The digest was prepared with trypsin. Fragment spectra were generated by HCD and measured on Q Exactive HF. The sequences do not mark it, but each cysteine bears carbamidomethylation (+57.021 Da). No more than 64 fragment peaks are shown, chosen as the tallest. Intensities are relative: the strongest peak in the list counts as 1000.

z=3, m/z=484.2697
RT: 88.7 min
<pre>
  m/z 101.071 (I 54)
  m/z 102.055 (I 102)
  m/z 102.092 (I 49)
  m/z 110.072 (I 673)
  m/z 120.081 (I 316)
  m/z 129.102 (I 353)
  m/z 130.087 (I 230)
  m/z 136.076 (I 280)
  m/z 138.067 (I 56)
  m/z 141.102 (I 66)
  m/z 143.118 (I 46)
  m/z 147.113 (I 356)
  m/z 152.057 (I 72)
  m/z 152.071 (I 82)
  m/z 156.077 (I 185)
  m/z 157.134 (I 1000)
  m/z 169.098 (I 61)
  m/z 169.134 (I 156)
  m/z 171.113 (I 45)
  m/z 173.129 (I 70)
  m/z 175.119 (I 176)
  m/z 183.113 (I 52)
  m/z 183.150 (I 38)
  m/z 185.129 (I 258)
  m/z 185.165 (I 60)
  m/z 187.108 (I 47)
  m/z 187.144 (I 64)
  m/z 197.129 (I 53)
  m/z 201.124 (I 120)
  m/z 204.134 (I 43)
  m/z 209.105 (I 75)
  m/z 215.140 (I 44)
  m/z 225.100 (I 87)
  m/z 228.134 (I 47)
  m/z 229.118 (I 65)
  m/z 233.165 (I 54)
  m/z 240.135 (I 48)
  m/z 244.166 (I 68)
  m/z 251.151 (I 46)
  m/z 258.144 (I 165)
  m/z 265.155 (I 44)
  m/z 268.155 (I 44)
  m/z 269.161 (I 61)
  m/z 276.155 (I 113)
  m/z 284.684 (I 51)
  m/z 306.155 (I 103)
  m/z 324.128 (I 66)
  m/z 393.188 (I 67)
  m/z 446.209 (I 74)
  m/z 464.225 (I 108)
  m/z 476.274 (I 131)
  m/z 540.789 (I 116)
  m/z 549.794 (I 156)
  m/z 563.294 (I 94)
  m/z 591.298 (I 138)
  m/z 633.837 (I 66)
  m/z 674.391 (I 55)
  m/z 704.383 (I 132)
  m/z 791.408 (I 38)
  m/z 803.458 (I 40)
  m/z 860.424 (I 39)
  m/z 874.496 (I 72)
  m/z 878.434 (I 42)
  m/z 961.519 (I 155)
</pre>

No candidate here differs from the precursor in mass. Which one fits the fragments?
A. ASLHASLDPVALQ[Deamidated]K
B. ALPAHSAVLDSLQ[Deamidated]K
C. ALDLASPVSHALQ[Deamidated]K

ALPAHSAVLDSLQ[Deamidated]K, listed as B. Per candidate, the matched b and y ions number 2 for A, 11 for B and 4 for C.

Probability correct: 99%
Peak identities: y1 (147.11); y2 (276.16); y4 (476.27); y5 (591.30); y6 (704.38); y7 (803.46); y8 (874.50); y9 (961.52); y10²⁺ (549.79); y12²⁺ (633.84); b2 (185.13); y1-H2O (129.10); y1-NH3 (130.09); y2-H2O (258.14); y10-H2O²⁺ (540.79); a2 (157.13); int. PA-CO (141.10); int. AV-CO (143.12); int. PA (169.10); int. AV (171.11); int. SL-CO (173.13); int. SL-H2O (183.11); int. SL (201.12); int. AH (209.11); int. HS (225.10); int. LD (229.12); int. PAH (306.16); int. PAHS (393.19); int. PAHSA (464.23); int. PAHSAV (563.29); immonium H (110.07)